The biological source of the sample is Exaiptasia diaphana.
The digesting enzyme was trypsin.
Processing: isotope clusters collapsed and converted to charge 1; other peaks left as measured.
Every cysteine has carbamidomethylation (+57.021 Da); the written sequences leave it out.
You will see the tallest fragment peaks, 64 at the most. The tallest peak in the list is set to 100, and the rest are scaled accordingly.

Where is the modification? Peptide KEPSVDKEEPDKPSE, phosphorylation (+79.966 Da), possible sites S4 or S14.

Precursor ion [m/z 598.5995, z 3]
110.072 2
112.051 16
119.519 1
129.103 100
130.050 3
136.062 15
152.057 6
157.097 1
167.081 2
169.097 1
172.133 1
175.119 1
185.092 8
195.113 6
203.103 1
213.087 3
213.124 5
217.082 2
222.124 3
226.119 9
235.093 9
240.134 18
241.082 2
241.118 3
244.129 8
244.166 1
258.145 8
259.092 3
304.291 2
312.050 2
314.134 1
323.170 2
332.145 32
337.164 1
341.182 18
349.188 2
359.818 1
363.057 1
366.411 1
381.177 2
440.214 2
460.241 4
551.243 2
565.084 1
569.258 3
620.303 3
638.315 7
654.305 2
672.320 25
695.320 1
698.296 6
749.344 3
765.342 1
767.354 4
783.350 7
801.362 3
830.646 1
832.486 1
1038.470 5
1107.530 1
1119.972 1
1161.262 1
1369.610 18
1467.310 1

The position is S4, as in KEPS[+79.9663]VDKEEPDKPSE. The evidence from y2 at 235.093, y3 at 332.145 and y6 at 672.320 fits S4 and not S14.

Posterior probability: 98%
Identified fragments:
mz,ion
235.093,y2
332.145,y3
460.241,y4
672.320,y6
801.362,y7
258.145,b2
130.050,y1-H2O
217.082,y2-H2O
314.134,y3-H2O
654.305,y6-H2O
783.350,y7-H2O
240.134,b2-H2O
241.118,b2-NH3
169.097,b3-H2O^2
638.315,b6-H3PO4
341.182,internal-PDK